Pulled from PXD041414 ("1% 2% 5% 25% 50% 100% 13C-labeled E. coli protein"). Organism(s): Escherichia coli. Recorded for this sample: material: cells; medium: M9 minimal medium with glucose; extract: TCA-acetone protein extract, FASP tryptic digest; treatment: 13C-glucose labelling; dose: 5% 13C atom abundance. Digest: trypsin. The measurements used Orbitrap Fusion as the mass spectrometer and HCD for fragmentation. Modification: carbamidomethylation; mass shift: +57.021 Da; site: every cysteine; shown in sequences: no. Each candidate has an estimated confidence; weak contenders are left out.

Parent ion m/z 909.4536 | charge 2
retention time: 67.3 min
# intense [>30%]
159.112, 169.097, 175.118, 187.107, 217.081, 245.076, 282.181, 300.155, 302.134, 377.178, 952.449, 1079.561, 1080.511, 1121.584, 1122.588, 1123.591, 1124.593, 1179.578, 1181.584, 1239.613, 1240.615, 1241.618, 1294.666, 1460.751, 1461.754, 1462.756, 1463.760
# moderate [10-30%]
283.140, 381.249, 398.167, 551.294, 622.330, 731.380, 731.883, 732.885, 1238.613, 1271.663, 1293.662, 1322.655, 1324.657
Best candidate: DELPALVQSQFNVSDR (confidence 90%)
Formula: C78H124N22O28; Calculated monoisotopic mass: 1816.8955 Da; Mass error: -1.6 ppm; Share of listed intensity explained: 43%; Cleavages seen: 7 of 15; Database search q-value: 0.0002; Source protein: S-formylglutathione hydrolase YeiG (yeiG, Q8X635); Protein positions: 123-138; Taxon: Escherichia coli; Neutral mass: 1816.893 Da
Marked peaks: 175.118 y1, 377.178 y3, 952.449 y8, 1080.511 y9, 1179.578 y10, 1460.751 y13, 245.076 b2, 1324.657 b12-H2O, 217.081 a2, 282.181 internal LPA, 302.134 internal VSD, 381.249 internal PALV, 1461.754 y13 M+1, 1462.756 y13 M+2, 1463.760 y13 M+3